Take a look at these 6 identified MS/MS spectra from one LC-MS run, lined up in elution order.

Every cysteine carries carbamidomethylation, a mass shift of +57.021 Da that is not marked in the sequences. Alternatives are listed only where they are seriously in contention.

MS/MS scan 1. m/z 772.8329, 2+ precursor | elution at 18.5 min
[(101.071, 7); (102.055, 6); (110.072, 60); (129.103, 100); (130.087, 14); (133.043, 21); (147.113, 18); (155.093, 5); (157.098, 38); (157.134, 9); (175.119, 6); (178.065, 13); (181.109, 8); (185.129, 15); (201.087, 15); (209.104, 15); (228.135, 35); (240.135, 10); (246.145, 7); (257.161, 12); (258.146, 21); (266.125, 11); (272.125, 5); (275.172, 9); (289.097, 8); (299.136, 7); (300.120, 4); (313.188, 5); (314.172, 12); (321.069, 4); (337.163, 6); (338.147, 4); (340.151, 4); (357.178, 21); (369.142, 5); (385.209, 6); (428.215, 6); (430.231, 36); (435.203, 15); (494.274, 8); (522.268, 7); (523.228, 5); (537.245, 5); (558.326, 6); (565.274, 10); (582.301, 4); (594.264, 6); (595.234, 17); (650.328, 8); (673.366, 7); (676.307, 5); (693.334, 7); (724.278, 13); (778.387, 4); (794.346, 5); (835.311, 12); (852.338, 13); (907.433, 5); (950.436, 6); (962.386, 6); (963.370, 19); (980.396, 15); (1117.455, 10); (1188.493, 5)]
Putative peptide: [+43.0058]-LAEAHQQECCQK
Estimated probability: 99%
Elemental formula: C60H97N21O23S2
From protein: Sorting nexin-5 (SNX5, Q9Y5X3)
Protein's organism: Homo sapiens
Assigned peaks: imm(Q) (101.071); imm(E) (102.055); imm(H) (110.072); a(1) (129.103); y(1)-NH3 (130.087); imm(C(cam)) (133.043); y(1) (147.113); b(1) (157.098); internal-AH-CO (181.109); internal-AE (201.087); internal-AH (209.104); b(2) (228.135); y(2)-H2O (257.161); y(2)-NH3 (258.146); internal-HQ (266.125); internal-AEA (272.125); y(2) (275.172); internal-CQ (289.097); internal-CC (321.069); internal-AHQ (337.163); internal-EAH (338.147); b(3) (357.178); b(4) (428.215); y(3) (435.203); internal-HQQE (523.228); b(5) (565.274); y(4) (595.234); b(6)-NH3 (676.307); b(6) (693.334); y(5) (724.278); y(6)-NH3 (835.311); y(6) (852.338); b(8) (950.436); y(7)-H2O (962.386); y(7)-NH3 (963.370); y(7) (980.396); y(8) (1117.455); y(9) (1188.493)

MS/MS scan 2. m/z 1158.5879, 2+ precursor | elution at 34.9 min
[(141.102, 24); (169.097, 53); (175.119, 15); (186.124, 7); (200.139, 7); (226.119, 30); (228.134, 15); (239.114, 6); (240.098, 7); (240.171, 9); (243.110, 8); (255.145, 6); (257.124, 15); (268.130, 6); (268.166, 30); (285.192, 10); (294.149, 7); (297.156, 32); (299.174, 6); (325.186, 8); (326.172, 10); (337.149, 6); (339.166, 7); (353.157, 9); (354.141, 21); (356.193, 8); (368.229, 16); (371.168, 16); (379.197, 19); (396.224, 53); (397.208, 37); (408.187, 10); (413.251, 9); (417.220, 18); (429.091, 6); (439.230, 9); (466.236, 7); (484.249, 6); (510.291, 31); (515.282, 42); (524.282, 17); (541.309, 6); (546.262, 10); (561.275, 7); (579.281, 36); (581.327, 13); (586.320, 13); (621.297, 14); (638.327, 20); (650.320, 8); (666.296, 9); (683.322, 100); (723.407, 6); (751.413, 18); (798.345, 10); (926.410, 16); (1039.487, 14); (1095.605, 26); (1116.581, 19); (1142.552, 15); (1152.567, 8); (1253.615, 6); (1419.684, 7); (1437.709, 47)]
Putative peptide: GAPAVQQNIPSTLLQDHENQR
Estimated probability: 95%
Elemental formula: C97H158N32O34
From protein: Actin nucleation-promoting factor WAS (WAS, P42768)
Protein's organism: Homo sapiens
Assigned peaks: y(1) (175.119); b(3) (226.119); internal-PAV (268.166); b(4) (297.156); internal-AVQ (299.174); internal-NIP (325.186); internal-VQQ (356.193); a(5) (368.229); internal-QQN (371.168); b(5) (396.224); y(3) (417.220); internal-QQNI (484.249); b(6) (524.282); y(4) (546.262); internal-PAVQQN (638.327); y(5)-NH3 (666.296); y(5) (683.322); y(6) (798.345); y(7) (926.410); y(8) (1039.487); y(9) (1152.567); y(10) (1253.615); y(12)-H2O (1419.684); y(12) (1437.709)

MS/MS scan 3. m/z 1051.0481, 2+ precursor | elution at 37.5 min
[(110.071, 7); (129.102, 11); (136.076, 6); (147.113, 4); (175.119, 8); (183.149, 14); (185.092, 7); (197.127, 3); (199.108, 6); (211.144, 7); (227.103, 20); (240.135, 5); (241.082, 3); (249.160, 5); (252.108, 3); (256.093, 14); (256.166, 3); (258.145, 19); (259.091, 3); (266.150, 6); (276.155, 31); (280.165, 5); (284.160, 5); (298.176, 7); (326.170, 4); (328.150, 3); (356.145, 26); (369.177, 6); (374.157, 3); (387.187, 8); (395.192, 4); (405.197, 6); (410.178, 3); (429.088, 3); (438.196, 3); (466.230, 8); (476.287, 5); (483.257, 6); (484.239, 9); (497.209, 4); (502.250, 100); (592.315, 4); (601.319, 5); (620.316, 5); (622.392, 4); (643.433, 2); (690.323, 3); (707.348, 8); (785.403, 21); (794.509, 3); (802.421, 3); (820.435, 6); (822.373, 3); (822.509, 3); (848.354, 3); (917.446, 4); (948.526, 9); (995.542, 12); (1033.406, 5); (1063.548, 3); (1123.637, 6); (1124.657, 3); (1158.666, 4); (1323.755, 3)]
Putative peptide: [+43.0058]-DPLSANHSLKPLPSVPEEK
Estimated probability: 99%
Elemental formula: C92H149N25O31
From protein: Serine/threonine-protein kinase PAK 2 (PAK2, Q13177)
Protein's organism: Homo sapiens
Assigned peaks: imm(H) (110.071); y(1)-H2O (129.102); y(1) (147.113); internal-PL-CO (183.149); internal-PS (185.092); internal-VP (197.127); internal-PE-CO (199.108); internal-PL (211.144); internal-PE (227.103); internal-EE-H2O (241.082); internal-NH (252.108); b(2) (256.093); y(2)-H2O (258.145); internal-EE (259.091); internal-PSV-H2O (266.150); y(2) (276.155); internal-PLS-H2O (280.165); internal-PSV (284.160); internal-PLS (298.176); internal-VPE (326.170); internal-PEE (356.145); b(3) (369.177); y(3)-H2O (387.187); y(3) (405.197); internal-SANH (410.178); b(4)-H2O (438.196); internal-PLSAN (483.257); y(4)-H2O (484.239); y(4) (502.250); y(5) (601.319); internal-PLSANH (620.316); y(7) (785.403); b(8)-NH3 (848.354); y(9) (995.542); y(10) (1123.637); y(12) (1323.755)

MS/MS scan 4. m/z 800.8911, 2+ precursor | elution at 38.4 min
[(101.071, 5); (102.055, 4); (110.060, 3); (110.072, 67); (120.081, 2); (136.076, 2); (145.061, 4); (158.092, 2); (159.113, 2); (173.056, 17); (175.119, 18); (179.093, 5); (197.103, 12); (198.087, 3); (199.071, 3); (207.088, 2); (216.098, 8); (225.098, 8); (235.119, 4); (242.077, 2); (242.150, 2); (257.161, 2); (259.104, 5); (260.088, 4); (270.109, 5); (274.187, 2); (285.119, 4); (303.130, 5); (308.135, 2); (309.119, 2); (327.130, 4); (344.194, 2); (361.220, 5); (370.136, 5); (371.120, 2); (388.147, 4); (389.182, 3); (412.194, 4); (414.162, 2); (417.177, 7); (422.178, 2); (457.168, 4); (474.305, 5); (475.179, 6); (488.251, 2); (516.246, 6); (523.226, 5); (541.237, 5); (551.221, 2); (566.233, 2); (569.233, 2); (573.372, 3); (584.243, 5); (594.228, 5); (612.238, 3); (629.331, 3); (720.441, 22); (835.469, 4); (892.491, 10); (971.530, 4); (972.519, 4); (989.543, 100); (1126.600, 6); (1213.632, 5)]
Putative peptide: [+43.0058]-ESQSHPGDFVLSVR
Estimated probability: 99%
Elemental formula: C68H105N21O24
From protein: Tyrosine-protein phosphatase non-receptor type 11 (PTPN11, Q06124)
Protein's organism: Homo sapiens
Assigned peaks: imm(Q) (101.071); imm(E) (102.055); imm(H) (110.072); imm(F) (120.081); a(1) (145.061); y(1)-NH3 (158.092); b(1) (173.056); y(1) (175.119); internal-SH-CO (197.103); internal-SQ-H2O (198.087); internal-SH-H2O (207.088); internal-SQ (216.098); internal-SH (225.098); internal-HP (235.119); b(2)-H2O (242.077); y(2)-NH3 (257.161); b(2) (260.088); internal-PGD (270.109); y(2) (274.187); internal-SQS-H2O (285.119); internal-SQS (303.130); y(3)-NH3 (344.194); y(3) (361.220); b(3)-H2O (370.136); b(3)-NH3 (371.120); b(3) (388.147); internal-PGDF (417.177); b(4)-H2O (457.168); y(4) (474.305); b(4) (475.179); internal-PGDFV (516.246); y(5) (573.372); a(5) (584.243); b(5)-H2O (594.228); b(5) (612.238); internal-PGDFVL (629.331); y(6) (720.441); y(7) (835.469); y(8) (892.491); y(9)-H2O (971.530); y(9)-NH3 (972.519); y(9) (989.543); y(10) (1126.600); y(11) (1213.632)

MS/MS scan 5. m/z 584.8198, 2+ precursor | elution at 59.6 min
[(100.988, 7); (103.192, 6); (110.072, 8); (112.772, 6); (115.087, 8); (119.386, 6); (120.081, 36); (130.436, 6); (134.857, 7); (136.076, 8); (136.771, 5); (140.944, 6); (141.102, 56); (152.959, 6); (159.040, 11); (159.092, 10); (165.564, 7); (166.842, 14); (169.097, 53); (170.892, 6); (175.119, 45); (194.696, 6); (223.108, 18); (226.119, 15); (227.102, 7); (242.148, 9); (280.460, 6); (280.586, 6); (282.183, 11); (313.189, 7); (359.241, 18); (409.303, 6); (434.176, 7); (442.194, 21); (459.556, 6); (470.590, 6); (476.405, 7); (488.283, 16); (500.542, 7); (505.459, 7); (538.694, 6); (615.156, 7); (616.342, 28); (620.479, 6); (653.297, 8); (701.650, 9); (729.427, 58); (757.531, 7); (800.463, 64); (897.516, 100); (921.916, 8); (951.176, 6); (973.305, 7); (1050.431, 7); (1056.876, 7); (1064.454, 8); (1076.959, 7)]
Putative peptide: [+43.0058]-DLPALQEALR
Estimated probability: 99%
Elemental formula: C50H85N15O17
From protein: V-type proton ATPase 116 kDa subunit a 3 (TCIRG1, Q13488)
Protein's organism: Homo sapiens
Assigned peaks: internal-PA-CO (141.102); b(1) (159.040); internal-PA (169.097); y(1) (175.119); internal-LQ (242.148); internal-LPA (282.183); internal-ALQ (313.189); y(3) (359.241); y(4) (488.283); y(5) (616.342); y(6) (729.427); y(7) (800.463); y(8) (897.516)

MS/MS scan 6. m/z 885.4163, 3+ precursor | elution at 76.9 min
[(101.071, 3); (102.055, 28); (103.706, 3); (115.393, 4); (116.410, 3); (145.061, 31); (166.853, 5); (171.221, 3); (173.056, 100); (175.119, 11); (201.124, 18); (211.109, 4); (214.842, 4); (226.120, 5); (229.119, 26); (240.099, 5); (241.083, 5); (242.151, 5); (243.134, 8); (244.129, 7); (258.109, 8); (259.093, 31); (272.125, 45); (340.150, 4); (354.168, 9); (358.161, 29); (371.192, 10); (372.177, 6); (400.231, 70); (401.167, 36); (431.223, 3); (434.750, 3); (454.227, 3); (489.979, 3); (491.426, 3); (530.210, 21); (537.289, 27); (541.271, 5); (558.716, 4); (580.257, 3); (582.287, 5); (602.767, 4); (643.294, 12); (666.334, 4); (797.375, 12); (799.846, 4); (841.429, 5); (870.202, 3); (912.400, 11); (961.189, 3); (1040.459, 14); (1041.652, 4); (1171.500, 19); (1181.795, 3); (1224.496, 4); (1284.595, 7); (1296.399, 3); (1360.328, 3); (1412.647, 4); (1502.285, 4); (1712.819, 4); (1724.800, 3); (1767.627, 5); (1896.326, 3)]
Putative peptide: [+43.0058]-EVEELEQLTQQLMQDMEHPQR
Estimated probability: 99%
Elemental formula: C109H176N32O41S2
From protein: Zyxin (ZYX, Q15942)
Protein's organism: Homo sapiens
Assigned peaks: imm(Q) (101.071); imm(E) (102.055); a(1) (145.061); b(1) (173.056); y(1) (175.119); internal-VE-CO (201.124); internal-VE-H2O (211.109); internal-PQ (226.120); internal-VE (229.119); internal-EQ-H2O (240.099); internal-EE-H2O (241.083); internal-QL (242.151); internal-EL (243.134); a(2) (244.129); internal-EQ (258.109); internal-EE (259.093); b(2) (272.125); internal-VEE-H2O (340.150); internal-EEL-H2O (354.168); internal-VEE (358.161); internal-LEQ (371.192); internal-EEL (372.177); y(3) (400.231); b(3) (401.167); b(4) (530.210); y(4) (537.289); b(5) (643.294); y(5) (666.334); y(6) (797.375); y(7) (912.400); y(8) (1040.459); y(9) (1171.500); y(10) (1284.595); y(11) (1412.647)

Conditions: The specimen is from Homo sapiens. The sample: clinical group: histologically normal; time: adult; material: monocytes; extract: basic reversed-phase peptide fractionation; method: basic reversed-phase fractionation, LTQ Orbitrap Velos; fraction: 07. Digestion was done with trypsin. Fragmentation mode: HCD.